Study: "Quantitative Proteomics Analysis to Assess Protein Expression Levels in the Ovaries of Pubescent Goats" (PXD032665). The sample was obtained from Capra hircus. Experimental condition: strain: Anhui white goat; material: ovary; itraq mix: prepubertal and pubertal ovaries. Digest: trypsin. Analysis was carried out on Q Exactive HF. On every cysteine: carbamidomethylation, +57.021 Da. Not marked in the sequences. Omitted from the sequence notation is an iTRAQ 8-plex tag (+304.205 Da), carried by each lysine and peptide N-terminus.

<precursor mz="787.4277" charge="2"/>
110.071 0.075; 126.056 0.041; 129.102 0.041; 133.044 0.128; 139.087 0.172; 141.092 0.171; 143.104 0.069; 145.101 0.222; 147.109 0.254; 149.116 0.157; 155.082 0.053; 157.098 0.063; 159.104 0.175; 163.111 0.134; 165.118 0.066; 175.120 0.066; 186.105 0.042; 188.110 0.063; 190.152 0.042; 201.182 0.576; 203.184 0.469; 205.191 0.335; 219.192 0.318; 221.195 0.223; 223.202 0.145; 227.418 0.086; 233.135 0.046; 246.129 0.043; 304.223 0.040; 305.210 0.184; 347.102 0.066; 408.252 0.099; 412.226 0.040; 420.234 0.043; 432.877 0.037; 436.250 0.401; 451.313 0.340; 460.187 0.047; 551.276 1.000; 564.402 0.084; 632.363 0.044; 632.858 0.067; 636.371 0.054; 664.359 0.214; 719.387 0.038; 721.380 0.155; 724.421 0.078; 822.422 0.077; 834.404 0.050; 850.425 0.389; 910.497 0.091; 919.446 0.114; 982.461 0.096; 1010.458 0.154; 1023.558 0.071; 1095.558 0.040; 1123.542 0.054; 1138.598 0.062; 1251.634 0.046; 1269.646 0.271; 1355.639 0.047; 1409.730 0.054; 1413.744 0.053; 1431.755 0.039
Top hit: MDLGECLK
Reliability: very strong, 99%
Modifications: only the fixed ones; Error: -3.6 ppm; Backbone bonds with an ion: 7 of 7; Protein match: Luc7-like protein (LOC102172789, A0A8C2S693); Residues: 293-300
Annotated peaks:
551.276  b2
436.250  b1
850.425  b5
451.313  y1
664.359  b3
305.210  whole tag
721.380  b4
1010.458  b6
133.044  immonium C(cam)
408.252  a1
982.461  a6
910.497  y5
564.402  y2
724.421  y3
822.422  a5
1023.558  y6
347.102  int. GEC
1138.598  y7
636.371  a3
1123.542  b7